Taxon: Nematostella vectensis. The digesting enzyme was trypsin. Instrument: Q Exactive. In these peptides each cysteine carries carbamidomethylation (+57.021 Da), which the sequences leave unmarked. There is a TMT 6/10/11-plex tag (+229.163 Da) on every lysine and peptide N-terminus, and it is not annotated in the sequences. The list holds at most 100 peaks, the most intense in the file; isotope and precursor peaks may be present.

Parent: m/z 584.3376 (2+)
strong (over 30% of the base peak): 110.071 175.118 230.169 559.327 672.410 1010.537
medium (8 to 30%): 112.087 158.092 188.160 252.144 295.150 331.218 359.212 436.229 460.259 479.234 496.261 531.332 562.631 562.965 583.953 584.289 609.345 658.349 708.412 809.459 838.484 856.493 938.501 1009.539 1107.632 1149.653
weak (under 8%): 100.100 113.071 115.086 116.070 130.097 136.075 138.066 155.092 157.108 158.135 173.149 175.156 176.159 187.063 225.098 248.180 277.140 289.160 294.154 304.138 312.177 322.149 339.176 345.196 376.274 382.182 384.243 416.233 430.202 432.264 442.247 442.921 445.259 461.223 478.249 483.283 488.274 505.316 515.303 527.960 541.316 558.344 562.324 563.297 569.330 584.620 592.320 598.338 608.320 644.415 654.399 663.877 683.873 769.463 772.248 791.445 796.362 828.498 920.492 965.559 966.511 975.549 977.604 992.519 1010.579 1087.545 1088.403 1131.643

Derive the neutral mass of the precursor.
The expression (m/z − 1.00728) × 2 evaluates to 1166.661 Da.

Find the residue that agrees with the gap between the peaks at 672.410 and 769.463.
The distance between the peaks is 97.053, which fits the residue mass of proline (P), 97.053.

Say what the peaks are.
y1 +R = 175.118, y2 +H = 312.177, y4 +PS = 496.261, y5 +I = 609.345, y6 +V = 708.412, y7 +T = 809.459, b1 +E = 359.212, b2 +T = 460.259, b3 +V = 559.327, b4 +I = 672.410, b5 +P = 769.463, b6 +S = 856.493, y1-H2O = 157.108, y1-NH3 = 158.092, y2-NH3 = 295.150, y3-NH3 = 382.182, y4-H2O = 478.249, y4-NH3 = 479.234, y5-NH3 = 592.320, y7-H2O = 791.445, b2-H2O = 442.247, b3-H2O = 541.316, b4-H2O = 654.399, b6-H2O = 838.484, b7-H2O = 975.549, b7-H2O^2 = 488.274, a1 = 331.218, a2 = 432.264, a3 = 531.332, a4 = 644.415, a6 = 828.498, internal-SH = 225.098, internal-PSH-H2O = 304.138, internal-PSH = 322.149, immonium H = 110.071, immonium R-NH3 = 112.087, cleaved tag = 230.169

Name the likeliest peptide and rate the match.
1. ETVIPSHR - 99%

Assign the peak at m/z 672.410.
That's b4 at m/z 672.410, in other words the first 4 residues (ETVI), charge 1+.